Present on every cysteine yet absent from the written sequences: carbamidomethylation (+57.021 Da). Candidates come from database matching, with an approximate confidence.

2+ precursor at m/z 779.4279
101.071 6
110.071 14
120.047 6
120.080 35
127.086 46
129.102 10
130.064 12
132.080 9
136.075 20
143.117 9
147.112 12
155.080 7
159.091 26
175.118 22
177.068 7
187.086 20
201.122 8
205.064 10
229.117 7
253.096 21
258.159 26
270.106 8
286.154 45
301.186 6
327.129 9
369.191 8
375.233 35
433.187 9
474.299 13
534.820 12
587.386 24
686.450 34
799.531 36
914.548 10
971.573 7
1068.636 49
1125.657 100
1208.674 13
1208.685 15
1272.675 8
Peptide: VWM(+15.99)GPGDIVLVSLR (confidence 0.99)
PTMs: oxidation on M3
Chemical formula: C71H116N18O19S
Cleavages seen: 11 of 13
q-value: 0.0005
From protein: S1-like domain-containing protein (DASC09_044650, A0AAV5QRG9)
Protein positions: 69-82
Residues whose order the peaks leave open: V1-W2, S12-L13
Assigned peaks: internal GP-CO at 127.086, internal GP at 155.080, Imm-W at 159.091, y1 at 175.118, internal M(+15.99)G-CO at 177.068, internal SL at 201.122, internal M(+15.99)G at 205.064, internal DI at 229.117, a2 at 258.159, internal PGD at 270.106, b2 at 286.154, internal GPGD at 327.129, b3-CH4SO at 369.191, y3 at 375.233, b3 at 433.187, y4 at 474.299, y10 2+ at 534.820, y5 at 587.386, y6 at 686.450, y7 at 799.531, y8 at 914.548, y9 at 971.573, y10 at 1068.636, y11 at 1125.657, y12-CH4SO at 1208.685, y12 at 1272.675

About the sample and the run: Sample species: Saccharomycopsis capsularis. Sample details: strain: CBS 5064; material: cells; treatment: sporulation conditions; medium: YM agar; time: 24 days at 25 °C. Peptides were produced with trypsin as the protease. The mass spectrometer was Q Exactive. Fragment m/z values are singly charged equivalents where a charge could be assigned, and as recorded otherwise.